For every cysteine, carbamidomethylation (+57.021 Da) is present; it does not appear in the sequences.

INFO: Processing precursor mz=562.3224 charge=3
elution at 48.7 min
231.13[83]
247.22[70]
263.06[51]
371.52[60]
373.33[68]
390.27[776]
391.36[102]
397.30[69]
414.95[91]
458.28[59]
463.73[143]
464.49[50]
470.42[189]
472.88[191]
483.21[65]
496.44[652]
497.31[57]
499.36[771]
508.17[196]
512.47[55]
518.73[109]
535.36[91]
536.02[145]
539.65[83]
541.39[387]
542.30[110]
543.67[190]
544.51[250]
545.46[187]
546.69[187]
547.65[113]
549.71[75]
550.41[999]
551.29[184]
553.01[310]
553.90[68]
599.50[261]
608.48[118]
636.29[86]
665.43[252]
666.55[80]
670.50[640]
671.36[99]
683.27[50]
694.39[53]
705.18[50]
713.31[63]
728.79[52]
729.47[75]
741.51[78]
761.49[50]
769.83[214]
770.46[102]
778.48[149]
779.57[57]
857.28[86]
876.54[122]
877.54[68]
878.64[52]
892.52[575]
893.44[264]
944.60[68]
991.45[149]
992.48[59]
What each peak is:
  373.33 y3 +LLK
  470.42 y4 +P
  599.50 y5 +E
  670.50 y6 +A
  741.51 y7 +A
  371.52 y7^2
  414.95 y8^2 +S
  991.45 y9 +Y
  496.44 y9^2
  397.30 b4
  944.60 b9
  472.88 b9^2
  608.48 b12^2 +AAE
  499.36 b10-H2O^2
  671.36 y6 isotope
  992.48 y9 isotope
Call: IPSVPISYSAAEPLLK
Confidence: 99%
Alternative assignments: nothing close
Molecular formula: C79H129N17O23
Calculated mass: 1683.9447 Da
Bond coverage: 8 of 15
Residues the ladder does not order: I1-V4, P5-S7, L14-K16

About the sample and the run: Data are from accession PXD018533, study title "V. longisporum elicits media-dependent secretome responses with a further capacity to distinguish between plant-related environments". Material from Verticillium longisporum was analysed. Conditions of this sample: strain: Vl43; material: culture supernatant (exoproteome); medium: simulated xylem medium; time: 4 days in test medium after 4 days pre-culture. Enzyme used for proteolysis: trypsin. Instrument = LTQ Orbitrap Velos; fragmentation = CID. Fragment masses are of low resolution, good to about 0.5 m/z.